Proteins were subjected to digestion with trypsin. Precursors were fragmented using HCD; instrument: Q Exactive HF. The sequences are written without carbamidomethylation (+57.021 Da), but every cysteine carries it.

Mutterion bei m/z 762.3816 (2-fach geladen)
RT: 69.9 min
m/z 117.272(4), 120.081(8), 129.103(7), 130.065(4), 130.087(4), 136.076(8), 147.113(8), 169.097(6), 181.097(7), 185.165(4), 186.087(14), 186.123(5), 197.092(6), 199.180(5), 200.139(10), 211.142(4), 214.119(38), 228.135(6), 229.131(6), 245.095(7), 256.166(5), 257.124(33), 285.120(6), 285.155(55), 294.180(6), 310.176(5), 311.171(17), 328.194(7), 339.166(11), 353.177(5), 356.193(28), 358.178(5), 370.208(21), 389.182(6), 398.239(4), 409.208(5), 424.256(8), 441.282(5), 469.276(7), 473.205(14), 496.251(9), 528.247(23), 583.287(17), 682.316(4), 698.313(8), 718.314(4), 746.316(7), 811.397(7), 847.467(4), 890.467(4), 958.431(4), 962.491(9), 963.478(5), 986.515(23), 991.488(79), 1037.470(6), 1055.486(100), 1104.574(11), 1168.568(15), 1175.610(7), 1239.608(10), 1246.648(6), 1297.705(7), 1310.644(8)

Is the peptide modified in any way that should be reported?
Yes. What should be reported: oxidation on M7.

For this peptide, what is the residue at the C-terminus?
Lysine, symbol K.

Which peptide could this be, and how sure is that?
VNAALPM[+15.9949]IDSWYK (very high)

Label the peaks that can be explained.
129.10 = y1-H2O+, 130.09 = y1-NH3+, 136.08 = imm(Y), 147.11 = y1+, 186.09 = internal NA, 186.12 = a2+, 197.09 = b2-NH3+, 211.14 = internal LP, 214.12 = b2+, 245.10 = internal PM[+15.9949], 256.17 = internal AAL, 257.12 = internal NAA, 285.16 = b3+, 310.18 = y2+, 339.17 = b4-NH3+, 356.19 = b4+, 358.18 = internal LPM[+15.9949], 370.21 = internal NAAL, 441.28 = a5+, 469.28 = b5+, 473.21 = internal PM[+15.9949]ID, 496.25 = y3+, 528.25 = y8++, 583.29 = y4+, 698.31 = y5+, 746.32 = internal PM[+15.9949]IDSW, 811.40 = y6+, 958.43 = y7+, 991.49 = y8-CH4SO+, 1037.47 = y8-H2O+, 1055.49 = y8+, 1104.57 = y9-CH4SO+, 1168.57 = y9+, 1175.61 = y10-CH4SO+, 1239.61 = y10+, 1246.65 = y11-CH4SO+, 1310.64 = y11+

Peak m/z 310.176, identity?
Peak m/z 310.176 -> y2+: the last 2 residues (YK), charge 1+.